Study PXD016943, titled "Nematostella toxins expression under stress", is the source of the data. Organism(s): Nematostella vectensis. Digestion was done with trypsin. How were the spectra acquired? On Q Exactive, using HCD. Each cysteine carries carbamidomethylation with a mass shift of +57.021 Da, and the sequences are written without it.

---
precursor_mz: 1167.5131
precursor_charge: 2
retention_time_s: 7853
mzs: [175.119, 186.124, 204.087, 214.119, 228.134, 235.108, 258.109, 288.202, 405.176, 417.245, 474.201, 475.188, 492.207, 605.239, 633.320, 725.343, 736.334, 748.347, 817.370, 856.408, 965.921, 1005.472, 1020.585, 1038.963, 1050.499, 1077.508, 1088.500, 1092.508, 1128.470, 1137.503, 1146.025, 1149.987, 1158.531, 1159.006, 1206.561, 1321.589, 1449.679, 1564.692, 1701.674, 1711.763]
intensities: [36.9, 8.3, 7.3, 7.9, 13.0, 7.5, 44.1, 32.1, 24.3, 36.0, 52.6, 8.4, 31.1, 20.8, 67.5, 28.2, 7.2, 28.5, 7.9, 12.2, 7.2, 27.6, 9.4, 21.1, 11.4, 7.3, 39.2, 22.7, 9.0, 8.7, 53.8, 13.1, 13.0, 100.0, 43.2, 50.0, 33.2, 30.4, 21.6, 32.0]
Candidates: {"(+43.01)-DVFSMFDKDNSGSIDTDELR": 0.85}
PTMs: carbamylation on the N-terminus; Chemical formula: C97H148N26O39S; Calculated mass: 2333.0118 Da; Precursor error: -0.1 ppm; Matched intensity: 82%; Bonds covered: 16 of 19; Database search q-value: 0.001; Organism: Nematostella vectensis; Stretches of unproven order: G12-I14, T16-D17
Peak assignments: 175.12 = y1 | 288.20 = y2 | 417.25 = y3 | 633.32 = y5 | 748.35 = y6 | 1005.47 = y9 | 1092.51 = y10 | 1206.56 = y11 | 1321.59 = y12 | 1449.68 = y13 | 725.34 = y13 2+ | 1564.69 = y14 | 1711.76 = y15 | 856.41 = y15 2+ | 1038.96 = y18 2+ | 1088.50 = y19 2+ | 258.11 = b2 | 405.18 = b3 | 492.21 = b4 | 1128.47 = b9 | 1701.67 = b15 | 474.20 = b4-H2O | 605.24 = b5-H2O | 1159.01 = precursor-NH3 2+ | 235.11 = internal FS